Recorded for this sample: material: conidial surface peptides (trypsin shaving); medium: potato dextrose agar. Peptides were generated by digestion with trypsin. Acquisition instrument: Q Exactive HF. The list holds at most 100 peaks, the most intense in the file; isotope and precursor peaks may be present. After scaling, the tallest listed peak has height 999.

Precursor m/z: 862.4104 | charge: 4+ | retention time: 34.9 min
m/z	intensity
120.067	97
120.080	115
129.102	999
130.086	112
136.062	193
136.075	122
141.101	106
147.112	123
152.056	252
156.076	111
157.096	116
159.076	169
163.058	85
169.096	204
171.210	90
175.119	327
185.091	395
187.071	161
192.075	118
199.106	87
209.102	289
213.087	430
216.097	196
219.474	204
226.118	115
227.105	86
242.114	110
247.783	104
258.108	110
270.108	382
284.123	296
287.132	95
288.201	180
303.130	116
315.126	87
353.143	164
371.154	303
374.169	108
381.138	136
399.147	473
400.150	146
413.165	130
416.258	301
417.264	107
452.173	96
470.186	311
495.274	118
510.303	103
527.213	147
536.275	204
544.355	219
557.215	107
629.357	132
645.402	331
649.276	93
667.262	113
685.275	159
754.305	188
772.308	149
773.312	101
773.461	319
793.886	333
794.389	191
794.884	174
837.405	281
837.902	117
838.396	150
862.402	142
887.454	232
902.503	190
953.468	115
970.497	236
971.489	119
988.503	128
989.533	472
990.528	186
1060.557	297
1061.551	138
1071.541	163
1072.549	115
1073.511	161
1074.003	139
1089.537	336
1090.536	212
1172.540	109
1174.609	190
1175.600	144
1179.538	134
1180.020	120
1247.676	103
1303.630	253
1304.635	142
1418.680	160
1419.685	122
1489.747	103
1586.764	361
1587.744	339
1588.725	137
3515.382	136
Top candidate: KLGASATSNGTTPDGEASQSPADENASEQTKQLR
Conf.: 0.99
Chemical formula: C138H228N44O59; Theoretical neutral mass: 3445.6193 Da; Precursor error: -2.0 ppm; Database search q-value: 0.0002
Labelled peaks: 399.147 int(PDGE) | 989.533 y8 | 270.108 int(PDG) | 1586.764 y14 | 1089.537 b12 | 793.886 y14++ | 645.402 y5 | 175.119 y1 | 773.461 y6 | 470.186 int(PDGEA) | 371.154 int(TPDG) | 416.258 y3 | 1060.557 y9 | 284.123 int(PAD) | 837.405 y15++ | 970.497 b11-H2O | 887.454 b10 | 544.355 y4 | 1090.536 b12 iso1 | 536.275 b12-H2O++ | 216.097 int(GAS) | 794.389 y14++ iso1 | 1174.609 y10 | 902.503 y7 | 990.528 y8 iso1 | 288.201 y2 | 794.884 y14++ iso2 | 1071.541 b12-H2O | 1073.511 y20++ | 1418.680 y12 | 400.150 int(PDGE) iso1 | 862.402 p++++ | 1061.551 a12 | 1179.538 y22++ | 629.357 b7 | 413.165 int(PADE) | 988.503 b11 | 1419.685 y12 iso1 | 495.274 y8++ | 837.902 y15++ iso1 | 303.130 int(TSN) | 1072.549 b12-H2O iso1 | 258.108 int(GEA) | 557.215 int(PDGEAS) | 417.264 y3 iso1 | 141.101 b3-H2O++ | 510.303 b6-H2O | 287.132 int(ASQ) | 315.126 int(ENA)